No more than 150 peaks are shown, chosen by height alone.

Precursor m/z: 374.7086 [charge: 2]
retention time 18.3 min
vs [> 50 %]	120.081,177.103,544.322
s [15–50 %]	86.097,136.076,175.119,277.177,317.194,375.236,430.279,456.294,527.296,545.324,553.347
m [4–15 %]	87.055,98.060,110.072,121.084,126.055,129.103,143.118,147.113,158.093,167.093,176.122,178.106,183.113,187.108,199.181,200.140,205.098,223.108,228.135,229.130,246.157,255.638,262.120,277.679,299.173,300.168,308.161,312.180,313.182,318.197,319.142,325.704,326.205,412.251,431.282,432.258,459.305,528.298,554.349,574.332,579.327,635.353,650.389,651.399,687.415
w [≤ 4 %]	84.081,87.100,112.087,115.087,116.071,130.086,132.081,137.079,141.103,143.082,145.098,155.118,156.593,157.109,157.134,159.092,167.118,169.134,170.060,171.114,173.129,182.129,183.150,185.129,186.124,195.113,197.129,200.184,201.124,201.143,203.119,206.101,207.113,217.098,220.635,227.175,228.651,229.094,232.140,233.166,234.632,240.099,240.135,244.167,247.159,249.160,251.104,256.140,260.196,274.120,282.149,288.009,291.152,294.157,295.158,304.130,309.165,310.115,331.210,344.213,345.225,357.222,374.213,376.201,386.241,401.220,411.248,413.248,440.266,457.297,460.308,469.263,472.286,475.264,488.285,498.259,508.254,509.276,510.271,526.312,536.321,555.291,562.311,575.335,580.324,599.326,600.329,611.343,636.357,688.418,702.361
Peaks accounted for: 86.097 L/I immonium, 87.055 N immonium, 87.100 L/I immonium isotope, 112.087 R-NH3 immonium, 115.087 internal AA-CO, 120.081 F immonium, 121.084 F immonium isotope, 143.082 internal AA, 157.109 y1-H2O, 157.134 internal LA-CO, 158.093 y1-NH3, 175.119 y1, 176.122 y1 isotope, 177.103 a2, 178.106 a2 isotope, 185.129 internal LA, 200.140 internal NL-CO, 201.143 internal NL-CO isotope, 205.098 b2, 206.101 b2 isotope, 228.135 internal NL, 229.130 y2-NH3, 246.157 y2, 247.159 y2 isotope, 262.120 internal FN, 299.173 internal NLA, 300.168 y3-NH3, 317.194 y3, 318.197 y3 isotope, 319.142 b3, 413.248 y4-NH3, 430.279 y4, 431.282 y4 isotope, 527.296 y5-NH3, 528.298 y5-NH3 isotope, 544.322 y5, 545.324 y5 isotope
Likeliest peptide: GFNLAAR (98%)
PTMs: none
Chemical formula: C33H53N11O9
Monoisotopic mass: 747.4028 Da
Precursor mass error: -0.2 ppm
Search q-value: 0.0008
From protein: Ganglioside-induced differentiation-associated protein 2 (GDAP2, Q9NXN4)
Residues: 117-123
Protein's organism: Homo sapiens
Neutral mass: 747.403 Da

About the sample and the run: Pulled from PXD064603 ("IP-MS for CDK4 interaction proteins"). organism=Homo sapiens. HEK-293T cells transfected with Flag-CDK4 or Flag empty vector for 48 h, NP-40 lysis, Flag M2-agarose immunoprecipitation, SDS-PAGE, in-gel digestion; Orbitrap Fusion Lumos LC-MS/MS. Recorded for this sample: strain: HEK-293T; material: cells; genotype: Flag empty vector; treatment: anti-Flag immunoprecipitation; time: 48 h after transfection; extract: Flag M2-agarose pull-down, SDS-PAGE. Peptides were generated by digestion with trypsin. Spectra from Orbitrap Fusion Lumos, fragmentation method HCD.